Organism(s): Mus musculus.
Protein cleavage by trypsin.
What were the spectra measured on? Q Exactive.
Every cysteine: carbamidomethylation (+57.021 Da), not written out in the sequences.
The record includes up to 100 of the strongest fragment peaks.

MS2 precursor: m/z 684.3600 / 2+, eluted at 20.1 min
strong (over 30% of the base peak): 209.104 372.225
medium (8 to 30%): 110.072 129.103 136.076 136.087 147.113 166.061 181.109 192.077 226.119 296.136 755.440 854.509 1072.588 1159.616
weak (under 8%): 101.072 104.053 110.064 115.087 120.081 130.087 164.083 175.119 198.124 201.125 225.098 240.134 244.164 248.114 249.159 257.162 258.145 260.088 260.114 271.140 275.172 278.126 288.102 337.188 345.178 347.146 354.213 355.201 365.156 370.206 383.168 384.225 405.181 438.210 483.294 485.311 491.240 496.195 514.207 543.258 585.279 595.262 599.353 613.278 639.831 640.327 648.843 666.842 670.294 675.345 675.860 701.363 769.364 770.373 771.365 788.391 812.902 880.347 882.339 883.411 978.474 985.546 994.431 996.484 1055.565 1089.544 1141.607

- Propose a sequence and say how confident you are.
  AHSSMVGVNLPQK (near certain, 99%)

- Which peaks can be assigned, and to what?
  immonium Q 101.072
immonium M 104.053
immonium H 110.072
y1-H2O 129.103
y1-NH3 130.087
y1 147.113
a2 181.109
internal PQ-CO 198.124
b2 209.104
internal HS 225.098
internal PQ 226.119
y2-H2O 257.162
y2-NH3 258.145
internal GVN 271.140
y2 275.172
b3-H2O 278.126
b3 296.136
y3-H2O 354.213
y3-NH3 355.201
b4-H2O 365.156
internal VGVN 370.206
y3 372.225
b4 383.168
internal GVNL 384.225
internal SSMV 405.181
y4 485.311
b5-H2O 496.195
b5 514.207
a6 585.279
b6-H2O 595.262
y5 599.353
b6 613.278
y12-H2O 2+ 639.831
y12-NH3 2+ 640.327
y12 2+ 648.843
b7 670.294
y7 755.440
b8 769.364
y8 854.509
b9 883.411
b10-H2O 978.474
y9 985.546
b10 996.484
y10-NH3 1055.565
y10 1072.588
y11-H2O 1141.607
y11 1159.616